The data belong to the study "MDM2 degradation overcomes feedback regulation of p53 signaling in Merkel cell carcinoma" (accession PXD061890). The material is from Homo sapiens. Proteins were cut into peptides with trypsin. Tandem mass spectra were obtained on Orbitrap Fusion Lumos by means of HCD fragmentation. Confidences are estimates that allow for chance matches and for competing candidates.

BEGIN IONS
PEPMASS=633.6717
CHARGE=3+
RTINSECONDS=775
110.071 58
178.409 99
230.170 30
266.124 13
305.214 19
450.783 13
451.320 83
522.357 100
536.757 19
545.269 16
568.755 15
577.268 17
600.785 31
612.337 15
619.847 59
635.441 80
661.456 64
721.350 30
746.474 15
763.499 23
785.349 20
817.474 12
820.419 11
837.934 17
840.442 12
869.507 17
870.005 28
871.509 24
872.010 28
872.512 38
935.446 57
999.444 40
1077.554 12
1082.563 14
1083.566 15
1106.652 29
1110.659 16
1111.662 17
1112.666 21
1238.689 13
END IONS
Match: (+304.21)-SM(+15.99)MDVDHQIAK(+304.21)
Confidence: toss-up
Close rivals: (+304.21)-SMM(+15.99)DVDHQIAK(+304.21) (toss-up)
Source protein: T-complex protein 1 subunit epsilon (CCT5, P48643)
Residues: 79-89
Protein's organism: Homo sapiens
Precursor neutral mass: 1897.993 Da
Interpreted peaks (first sequence):
mz,ion
110.071,imm H
305.214,cleaved tag
450.783,y5^2
451.320,y1
522.357,y2
568.755,b7^2
612.337,p-CH4SO^3
635.441,y3
721.350,b4-CH4SO
746.474,y4-NH3
763.499,y4
785.349,b4
820.419,b5-CH4SO
935.446,b6-CH4SO
999.444,b6